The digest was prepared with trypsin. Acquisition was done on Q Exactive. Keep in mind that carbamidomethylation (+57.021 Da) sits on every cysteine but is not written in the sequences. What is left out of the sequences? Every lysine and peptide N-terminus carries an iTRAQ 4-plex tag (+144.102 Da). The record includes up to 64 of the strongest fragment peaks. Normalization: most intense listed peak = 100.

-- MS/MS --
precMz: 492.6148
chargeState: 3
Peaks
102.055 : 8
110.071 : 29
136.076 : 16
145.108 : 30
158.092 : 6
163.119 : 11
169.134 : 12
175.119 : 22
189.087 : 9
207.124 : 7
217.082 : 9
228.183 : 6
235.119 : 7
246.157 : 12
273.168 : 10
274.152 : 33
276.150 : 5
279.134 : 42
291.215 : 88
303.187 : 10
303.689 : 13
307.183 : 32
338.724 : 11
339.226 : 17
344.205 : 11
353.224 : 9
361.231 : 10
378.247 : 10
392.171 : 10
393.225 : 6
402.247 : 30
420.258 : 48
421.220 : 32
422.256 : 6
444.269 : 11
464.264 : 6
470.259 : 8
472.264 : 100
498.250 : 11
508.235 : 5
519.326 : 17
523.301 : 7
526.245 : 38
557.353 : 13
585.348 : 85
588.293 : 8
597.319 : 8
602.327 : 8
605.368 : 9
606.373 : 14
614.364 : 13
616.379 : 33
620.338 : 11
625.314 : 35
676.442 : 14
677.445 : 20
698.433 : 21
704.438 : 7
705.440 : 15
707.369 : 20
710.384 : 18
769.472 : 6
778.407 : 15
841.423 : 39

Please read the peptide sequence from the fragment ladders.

Precursor neutral mass is 1474.823 Da (m/z 492.6148, charge state 3+).

y-ion ladder, read starting at the C-terminus, from H2O plus a proton (19.018):
y1 291.215: +272.197 = K(+144.10)
y2 420.258: +129.043 = E
y4 620.338: +200.080 = perhaps A + E (order unknown)
y5 707.369: +87.031 = S
y6 778.407: +71.038 = A
How far from the last y ion to MH+? 697.42 = an open gap

b series, read from the N-terminus, beginning at a proton (1.007):
b1 273.168: +272.161 = Q with the terminal +144.10
b2 344.205: +71.037 = A
b3 472.264: +128.059 = Q
b4 585.348: +113.084 = L/I
b5 698.433: +113.085 = L/I
b6 769.472: +71.039 = A

So far the sequence reads QAQLLAS[gap 200.080]EK, with masses in place of the unread parts. L stands for leucine or isoleucine, which have the same mass.

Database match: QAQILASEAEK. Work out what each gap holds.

200.080: EA, 200.080 by calculation
Total: 1474.823 Da calculated, 1474.823 Da from the precursor.

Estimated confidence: 0.99
Annotated peaks: 102.055 (immonium E), 145.108 (tag ion), 273.168 (b1), 291.215 (y1), 344.205 (b2), 402.247 (y2-H2O), 420.258 (y2), 444.269 (a3), 472.264 (b3), 557.353 (a4), 585.348 (b4), 602.327 (y4-H2O), 620.338 (y4), 698.433 (b5), 707.369 (y5), 769.472 (b6), 778.407 (y6)